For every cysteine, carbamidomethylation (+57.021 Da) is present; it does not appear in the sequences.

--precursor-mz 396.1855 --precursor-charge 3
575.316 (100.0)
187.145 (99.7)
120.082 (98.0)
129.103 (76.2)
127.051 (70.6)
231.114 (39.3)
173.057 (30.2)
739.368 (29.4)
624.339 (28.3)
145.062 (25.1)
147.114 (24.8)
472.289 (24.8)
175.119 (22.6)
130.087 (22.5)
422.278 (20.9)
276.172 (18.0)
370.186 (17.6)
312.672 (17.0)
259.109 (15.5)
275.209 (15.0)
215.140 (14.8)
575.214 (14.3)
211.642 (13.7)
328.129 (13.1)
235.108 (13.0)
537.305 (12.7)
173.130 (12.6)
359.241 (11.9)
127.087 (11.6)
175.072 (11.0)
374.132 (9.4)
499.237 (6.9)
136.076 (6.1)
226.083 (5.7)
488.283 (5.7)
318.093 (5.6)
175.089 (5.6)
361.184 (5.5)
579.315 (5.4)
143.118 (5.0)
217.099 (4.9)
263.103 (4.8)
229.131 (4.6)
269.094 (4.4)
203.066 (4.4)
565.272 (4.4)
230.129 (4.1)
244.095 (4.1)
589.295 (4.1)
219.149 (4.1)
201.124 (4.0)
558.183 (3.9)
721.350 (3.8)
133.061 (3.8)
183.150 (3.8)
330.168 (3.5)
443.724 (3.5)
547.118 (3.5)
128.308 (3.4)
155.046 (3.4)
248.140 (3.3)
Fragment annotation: 147.114 (y1 +K), 275.209 (y2 +K), 422.278 (y3 +F), 211.642 (y3^2), 537.305 (y4 +D), 624.339 (y5 +S), 312.672 (y5^2), 739.368 (y6 +D), 370.186 (y6^2), 443.724 (y7^2 +F), 565.272 (y9^2 +DQ), 173.057 (b2 +GD), 129.103 (y1-H2O), 130.087 (y1-NH3), 721.350 (y6-H2O), 361.184 (y6-H2O^2), 499.237 (y8-NH3^2), 155.046 (b2-H2O), 145.062 (a2), 318.093 (int(DSD)), 120.082 (immonium F)
Assignment: GDQFDSDFKK, 0.99
Modified residues: none | Formula: C52H75N13O19 | Explained intensity: 43% | Bond coverage: 9 of 9 | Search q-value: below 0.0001 | Order not shown by the fragments: none

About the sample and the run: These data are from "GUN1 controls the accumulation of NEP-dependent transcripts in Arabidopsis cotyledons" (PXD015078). The sample is from Arabidopsis thaliana. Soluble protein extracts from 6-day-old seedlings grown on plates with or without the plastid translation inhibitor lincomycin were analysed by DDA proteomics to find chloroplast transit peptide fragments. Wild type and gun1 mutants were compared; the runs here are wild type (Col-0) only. Sample conditions: strain: Col-0; genotype: wild type; material: seedlings (cotyledons); treatment: none (no lincomycin); time: 6 days after sowing; extract: soluble protein fraction. The digest was prepared with trypsin. Instrument: Q Exactive.